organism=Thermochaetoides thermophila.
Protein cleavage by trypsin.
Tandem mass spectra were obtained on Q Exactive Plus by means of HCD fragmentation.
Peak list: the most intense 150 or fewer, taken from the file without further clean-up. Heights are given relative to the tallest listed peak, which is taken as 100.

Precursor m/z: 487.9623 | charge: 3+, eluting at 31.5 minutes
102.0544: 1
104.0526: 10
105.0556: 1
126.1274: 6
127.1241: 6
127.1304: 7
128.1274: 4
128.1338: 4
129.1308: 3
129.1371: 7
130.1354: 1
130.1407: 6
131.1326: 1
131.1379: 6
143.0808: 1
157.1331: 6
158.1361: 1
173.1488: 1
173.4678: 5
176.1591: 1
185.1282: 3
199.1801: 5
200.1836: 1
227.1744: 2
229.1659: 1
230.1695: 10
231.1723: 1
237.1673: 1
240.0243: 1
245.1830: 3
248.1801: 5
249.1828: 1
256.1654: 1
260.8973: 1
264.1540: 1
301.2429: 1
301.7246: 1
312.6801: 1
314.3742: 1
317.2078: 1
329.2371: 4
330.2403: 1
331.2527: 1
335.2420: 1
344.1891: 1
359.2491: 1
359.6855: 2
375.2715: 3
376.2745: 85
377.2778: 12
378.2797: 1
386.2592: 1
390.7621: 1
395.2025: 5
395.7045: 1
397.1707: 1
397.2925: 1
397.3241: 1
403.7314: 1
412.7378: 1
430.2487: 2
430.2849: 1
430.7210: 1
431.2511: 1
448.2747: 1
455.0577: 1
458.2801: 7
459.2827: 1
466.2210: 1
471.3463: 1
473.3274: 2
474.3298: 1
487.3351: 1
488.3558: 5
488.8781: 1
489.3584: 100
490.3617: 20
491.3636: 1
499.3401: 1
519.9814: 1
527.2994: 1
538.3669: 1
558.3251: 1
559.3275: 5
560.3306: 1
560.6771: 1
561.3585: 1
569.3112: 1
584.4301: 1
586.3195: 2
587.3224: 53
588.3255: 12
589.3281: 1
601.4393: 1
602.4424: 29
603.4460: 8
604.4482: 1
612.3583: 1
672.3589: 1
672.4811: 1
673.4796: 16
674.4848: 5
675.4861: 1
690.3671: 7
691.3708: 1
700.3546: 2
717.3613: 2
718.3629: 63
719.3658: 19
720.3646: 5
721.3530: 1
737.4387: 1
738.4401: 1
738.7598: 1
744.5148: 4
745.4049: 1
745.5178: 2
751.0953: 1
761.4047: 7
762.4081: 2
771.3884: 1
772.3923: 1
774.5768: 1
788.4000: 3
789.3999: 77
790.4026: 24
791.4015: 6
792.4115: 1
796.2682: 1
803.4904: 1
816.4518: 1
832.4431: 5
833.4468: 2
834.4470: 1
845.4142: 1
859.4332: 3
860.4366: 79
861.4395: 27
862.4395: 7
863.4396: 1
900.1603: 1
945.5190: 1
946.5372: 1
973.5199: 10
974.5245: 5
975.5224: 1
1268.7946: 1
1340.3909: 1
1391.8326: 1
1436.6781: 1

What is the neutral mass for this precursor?
Taking the proton mass 1.00728 off the m/z and then multiplying by 3 gives 1460.865 Da.

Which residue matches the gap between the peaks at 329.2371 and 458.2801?
Taking the difference yields 129.0430, in agreement with glutamate (E), residue mass 129.0426.

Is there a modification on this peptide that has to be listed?
Yes, this peptide carries a TMT 6/10/11-plex tag on the N-terminus and a TMT 6/10/11-plex tag on K9.

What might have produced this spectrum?
[TMT6plex]-VEEMAALLK[TMT6plex]
Match confidence: 99%
Other candidates: -

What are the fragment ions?
y1 376.27, y2 2+ 245.18, y3 602.44, y3 2+ 301.72, y4 673.48, y5 744.51, b1 329.24, b2 458.28, b3 587.32, b4 718.36, b5 789.40, b6 860.44, b7 973.52, y1-NH3 359.25, y2-H2O 471.35, y3-H2O 584.43, b3-H2O 569.31, b4-H2O 700.35, b5-H2O 771.39, a1 301.24, a2 430.28, a3 559.33, a4 690.37, a5 761.40, a6 832.44, a7 945.52, AA internal 143.08, AL-CO internal 157.13, AL internal 185.13, LL-CO internal 199.18, LL internal 227.17, AAL internal 256.17, Imm-E 102.05, Imm-M 104.05, tag ion 230.17, reporter 126.13, reporter 127.12, reporter 127.13, reporter 128.13, reporter 128.13, reporter 129.13, reporter 129.14, reporter 130.14, reporter 130.14, reporter 131.13, reporter 131.14, Imm-M M+1 105.06, AL-CO internal M+1 158.14, LL-CO internal M+1 200.18, tag ion M+1 231.17, b1 M+1 330.24, y1 M+1 377.28, y1 M+2 378.28, b2 M+1 459.28, a3 M+1 560.33, b3 M+1 588.33, b3 M+2 589.33, y3 M+1 603.45, y3 M+2 604.45, y4 M+1 674.48, y4 M+2 675.49, a4 M+1 691.37, b4 M+1 719.37, b4 M+2 720.36, y5 M+1 745.52, a5 M+1 762.41, b5-H2O M+1 772.39, b5 M+1 790.40, b5 M+2 791.40, b5 M+3 792.41, a6 M+1 833.45, a6 M+2 834.45, b6 M+1 861.44, b6 M+2 862.44, b6 M+3 863.44, b7 M+1 974.52, b7 M+2 975.52

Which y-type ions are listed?
y1, y2, y3, y4 and y5.

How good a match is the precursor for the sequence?
The theoretical value, m/z 487.9632, yields a relative error of -1.9 ppm.